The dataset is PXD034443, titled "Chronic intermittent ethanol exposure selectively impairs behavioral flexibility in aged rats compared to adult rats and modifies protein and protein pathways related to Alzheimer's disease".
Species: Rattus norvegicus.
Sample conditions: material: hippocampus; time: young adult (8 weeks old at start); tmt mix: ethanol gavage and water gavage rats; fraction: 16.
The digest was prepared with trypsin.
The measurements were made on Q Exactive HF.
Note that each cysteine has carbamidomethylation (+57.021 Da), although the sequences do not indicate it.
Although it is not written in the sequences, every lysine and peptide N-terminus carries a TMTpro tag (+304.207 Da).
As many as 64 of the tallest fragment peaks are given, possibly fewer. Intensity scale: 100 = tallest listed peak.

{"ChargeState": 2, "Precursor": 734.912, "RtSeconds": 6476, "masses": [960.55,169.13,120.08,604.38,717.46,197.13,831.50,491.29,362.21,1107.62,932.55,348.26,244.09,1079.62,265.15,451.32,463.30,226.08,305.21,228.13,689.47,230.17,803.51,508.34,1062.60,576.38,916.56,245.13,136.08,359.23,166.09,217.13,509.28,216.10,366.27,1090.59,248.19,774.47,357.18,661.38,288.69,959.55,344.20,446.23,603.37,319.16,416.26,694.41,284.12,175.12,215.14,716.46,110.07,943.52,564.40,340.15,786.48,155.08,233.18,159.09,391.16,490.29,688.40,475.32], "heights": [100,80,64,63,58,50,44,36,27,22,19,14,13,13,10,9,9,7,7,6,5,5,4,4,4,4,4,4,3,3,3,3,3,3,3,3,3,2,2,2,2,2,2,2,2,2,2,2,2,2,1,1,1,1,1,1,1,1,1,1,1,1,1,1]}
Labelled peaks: 120.08 is imm. F, 159.09 is imm. W, 166.09 is y1, 169.13 is int. PV-CO, 197.13 is int. PV, 216.10 is int. NE-CO, 217.13 is int. FP-CO, 226.08 is int. NE-H2O, 228.13 is int. LN, 244.09 is int. NE, 245.13 is int. FP, 265.15 is y2, 305.21 is intact tag, 344.20 is y3-H2O, 357.18 is int. LNE, 362.21 is y3, 391.16 is int. NEF, 463.30 is a1, 491.29 is b1, 509.28 is y4, 576.38 is a2, 604.38 is b2, 689.47 is a3, 717.46 is b3, 803.51 is a4, 831.50 is b4, 932.55 is a5, 943.52 is b5-NH3, 960.55 is b5, 1079.62 is a6, 1090.59 is b6-NH3, 1107.62 is b6
Call: WLLNEFPVF
Probability correct: 0.99
Formula: C68[13C]7H106N12[15N]2O16
Calculated monoisotopic mass: 1467.8087 Da
Bond coverage: 8 of 8
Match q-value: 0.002
Taxon: Rattus norvegicus
Measured neutral mass: 1467.809 Da
Peptide ends: one end was not made by the enzyme